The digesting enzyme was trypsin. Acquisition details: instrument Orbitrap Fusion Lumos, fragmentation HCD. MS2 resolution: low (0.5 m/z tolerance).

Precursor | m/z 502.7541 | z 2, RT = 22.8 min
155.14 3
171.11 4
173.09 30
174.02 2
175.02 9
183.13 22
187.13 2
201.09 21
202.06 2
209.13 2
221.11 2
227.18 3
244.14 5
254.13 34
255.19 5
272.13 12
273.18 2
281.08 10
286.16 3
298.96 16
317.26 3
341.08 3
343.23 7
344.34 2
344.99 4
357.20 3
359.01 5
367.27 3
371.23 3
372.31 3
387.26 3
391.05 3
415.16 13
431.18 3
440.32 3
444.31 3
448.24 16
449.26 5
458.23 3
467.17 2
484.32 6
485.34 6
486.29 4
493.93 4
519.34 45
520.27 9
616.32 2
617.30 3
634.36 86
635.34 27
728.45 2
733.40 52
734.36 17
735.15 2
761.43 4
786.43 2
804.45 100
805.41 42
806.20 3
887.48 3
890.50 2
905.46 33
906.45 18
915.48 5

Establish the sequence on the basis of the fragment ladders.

The precursor sits at m/z 502.7541 with charge 2+, so the neutral mass is 1003.494 Da.

y series, reading in from the C-terminus, initial value water plus a proton (19.018):
y1 175.02: +156.00 = R
y(n) 448.24: +273.22 = a gap that fits S + W (order open)
y(n) 519.34: +71.10 = A
y(n) 634.36: +115.02 = D
y(n) 733.40: +99.04 = V
y(n) 804.45: +71.05 = A
y(n) 905.46: +101.01 = T
Remaining mass between the last y ion and MH+: 99.04 = V

Series: b; read from: N-terminus; start: a proton (1.007):
b2 201.09: +200.08 = a gap that fits A + E, or C + P, or L/I + S, or T + V (order open)
b3 272.13: +71.04 = A
b4 371.23: +99.10 = V

Combined: VTAVDA[273.22 Da]R. These steps give only the mass of each gap.

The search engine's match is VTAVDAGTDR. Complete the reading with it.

The gap of 273.22 is GTD, calculated 273.096.
The whole peptide comes to 1003.493 Da, against 1003.494 measured.

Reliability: 99%
Peak annotations: 173.09 [a2], 175.02 [y1], 183.13 [b2-H2O], 201.09 [b2], 244.14 [a3], 254.13 [b3-H2O], 272.13 [b3], 343.23 [a4], 371.23 [b4], 431.18 [y4-NH3], 448.24 [y4], 449.26 [y4 13C], 519.34 [y5], 520.27 [y5 13C], 616.32 [y6-H2O], 617.30 [y6-NH3], 634.36 [y6], 635.34 [y6 13C], 733.40 [y7], 734.36 [y7 13C], 786.43 [y8-H2O], 804.45 [y8], 805.41 [y8 13C], 887.48 [y9-H2O], 905.46 [y9], 906.45 [y9 13C]